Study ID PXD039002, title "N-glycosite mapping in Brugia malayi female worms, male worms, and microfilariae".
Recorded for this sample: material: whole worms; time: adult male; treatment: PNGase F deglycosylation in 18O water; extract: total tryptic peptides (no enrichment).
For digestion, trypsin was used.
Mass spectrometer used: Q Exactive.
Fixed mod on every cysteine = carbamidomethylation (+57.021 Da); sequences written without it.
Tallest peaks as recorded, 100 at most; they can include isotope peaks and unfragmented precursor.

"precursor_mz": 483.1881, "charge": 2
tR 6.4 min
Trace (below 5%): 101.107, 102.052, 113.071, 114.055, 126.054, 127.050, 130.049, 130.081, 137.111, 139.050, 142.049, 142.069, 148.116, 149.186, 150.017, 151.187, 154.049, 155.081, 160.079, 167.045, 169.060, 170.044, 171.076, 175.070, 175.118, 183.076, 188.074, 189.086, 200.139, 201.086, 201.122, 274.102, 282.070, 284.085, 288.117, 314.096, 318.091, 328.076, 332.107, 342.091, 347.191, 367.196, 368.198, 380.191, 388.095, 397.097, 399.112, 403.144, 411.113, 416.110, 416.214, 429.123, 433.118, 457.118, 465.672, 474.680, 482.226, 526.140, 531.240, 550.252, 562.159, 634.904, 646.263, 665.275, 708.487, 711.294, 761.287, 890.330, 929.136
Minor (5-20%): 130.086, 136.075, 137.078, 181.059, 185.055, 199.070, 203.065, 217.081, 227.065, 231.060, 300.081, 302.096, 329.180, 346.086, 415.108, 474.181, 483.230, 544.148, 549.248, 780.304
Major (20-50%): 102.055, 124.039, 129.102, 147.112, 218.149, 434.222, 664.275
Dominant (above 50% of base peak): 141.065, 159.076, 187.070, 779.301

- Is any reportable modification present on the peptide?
  No.

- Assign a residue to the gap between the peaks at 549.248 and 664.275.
  The separation is 115.027, consistent with aspartate (D) at residue mass 115.027.

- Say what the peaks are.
  101.107 [imm(K)]; 102.055 [imm(E)]; 129.102 [y1-H2O]; 130.086 [y1-NH3]; 147.112 [y1]; 148.116 [y1 iso1]; 159.076 [a2]; 160.079 [a2 iso1]; 169.060 [b2-H2O]; 175.070 [int DS-CO]; 183.076 [int EA-H2O]; 185.055 [int DS-H2O]; 187.070 [b2]; 188.074 [b2 iso1]; 189.086 [int SE-CO]; 199.070 [int SE-H2O]; 200.139 [y2-H2O]; 201.086 [int EA]; 201.122 [y2-NH3]; 203.065 [int DS]; 217.081 [int SE]; 218.149 [y2]; 231.060 [int DD]; 274.102 [a3]; 284.085 [b3-H2O]; 288.117 [int SEA]; 300.081 [int DDS-H2O]; 302.096 [b3]; 314.096 [int DSE-H2O]; 318.091 [int DDS]; 329.180 [y3-H2O]; 332.107 [int DSE]; 346.086 [int DDD]; 347.191 [y3]; 399.112 [b4-H2O]; 403.144 [int DSEA]; 416.214 [y4-H2O]; 433.118 [int DDDS]; 434.222 [y4]; 474.181 [p-H2O 2+]; 474.680 [p-H2O 2+ iso1]; 531.240 [y5-H2O]; 549.248 [y5]; 550.252 [y5 iso1]; 646.263 [y6-H2O]; 664.275 [y6]; 665.275 [y6 iso1]; 761.287 [y7-H2O]; 779.301 [y7]; 780.304 [y7 iso1]; 890.330 [y8-H2O]

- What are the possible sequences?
  GEDDDSEAK
Posterior probability: 0.99

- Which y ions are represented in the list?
  y1, y2, y3, y4, y5, y6 and y7.

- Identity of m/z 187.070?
  The signal at m/z 187.070 corresponds to b2, namely the first 2 residues (GE), charge 1+.

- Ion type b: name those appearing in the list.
  b2 and b3.